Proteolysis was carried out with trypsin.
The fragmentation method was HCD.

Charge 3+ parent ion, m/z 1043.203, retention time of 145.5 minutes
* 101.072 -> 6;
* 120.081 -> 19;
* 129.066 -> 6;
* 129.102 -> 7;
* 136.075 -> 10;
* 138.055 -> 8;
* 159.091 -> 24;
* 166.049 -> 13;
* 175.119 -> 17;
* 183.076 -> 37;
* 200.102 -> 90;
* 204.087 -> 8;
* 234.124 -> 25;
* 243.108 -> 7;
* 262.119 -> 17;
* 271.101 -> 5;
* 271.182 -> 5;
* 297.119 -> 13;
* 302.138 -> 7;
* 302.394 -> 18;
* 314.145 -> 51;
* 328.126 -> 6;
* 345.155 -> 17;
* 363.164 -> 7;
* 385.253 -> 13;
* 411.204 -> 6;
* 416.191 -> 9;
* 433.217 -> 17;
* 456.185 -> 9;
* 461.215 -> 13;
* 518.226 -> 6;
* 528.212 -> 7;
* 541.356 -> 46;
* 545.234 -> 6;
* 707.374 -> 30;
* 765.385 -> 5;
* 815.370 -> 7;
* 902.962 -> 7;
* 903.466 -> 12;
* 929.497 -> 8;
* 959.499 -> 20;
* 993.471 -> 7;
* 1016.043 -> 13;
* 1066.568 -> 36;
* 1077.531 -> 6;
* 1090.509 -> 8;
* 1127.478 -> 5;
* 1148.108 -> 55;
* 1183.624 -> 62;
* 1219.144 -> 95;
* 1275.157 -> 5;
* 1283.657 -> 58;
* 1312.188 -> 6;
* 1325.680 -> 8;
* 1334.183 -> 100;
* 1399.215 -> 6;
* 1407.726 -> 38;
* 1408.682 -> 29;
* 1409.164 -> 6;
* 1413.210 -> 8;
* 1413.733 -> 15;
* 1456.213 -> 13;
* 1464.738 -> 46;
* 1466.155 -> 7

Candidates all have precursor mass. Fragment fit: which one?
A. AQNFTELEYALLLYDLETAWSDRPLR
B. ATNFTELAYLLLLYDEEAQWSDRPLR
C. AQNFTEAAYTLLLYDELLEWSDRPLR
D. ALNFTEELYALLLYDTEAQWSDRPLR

Answer: C
The matched b and y ions number 13 for A, 5 for B, 21 for C and 5 for D.

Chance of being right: 0.90
Peak labels:
101.072 → immonium Q
120.081 → immonium F
136.075 → immonium Y
159.091 → immonium W
175.119 → y1
183.076 → b2-NH3
200.102 → b2
234.124 → internal NF-CO
243.108 → internal QN
262.119 → internal NF
271.182 → y4^2+
297.119 → b3-NH3
302.138 → internal TEA
314.145 → b3
345.155 → internal NFT-H2O
363.164 → internal NFT
385.253 → y3
433.217 → a4
461.215 → b4
541.356 → y4
545.234 → b5-NH3
707.374 → y11^2+
815.370 → b8-H2O
902.962 → y14^2+
903.466 → y14^2+ 13C
929.497 → y7
959.499 → y15^2+
1016.043 → y16^2+
1066.568 → y17^2+
1148.108 → y18^2+
1183.624 → y19^2+
1219.144 → y20^2+
1275.157 → y21-NH3^2+
1283.657 → y21^2+
1325.680 → y22-NH3^2+
1334.183 → y22^2+
1399.215 → y23-NH3^2+
1407.726 → y23^2+
1413.733 → y11
1456.213 → y24-NH3^2+
1464.738 → y24^2+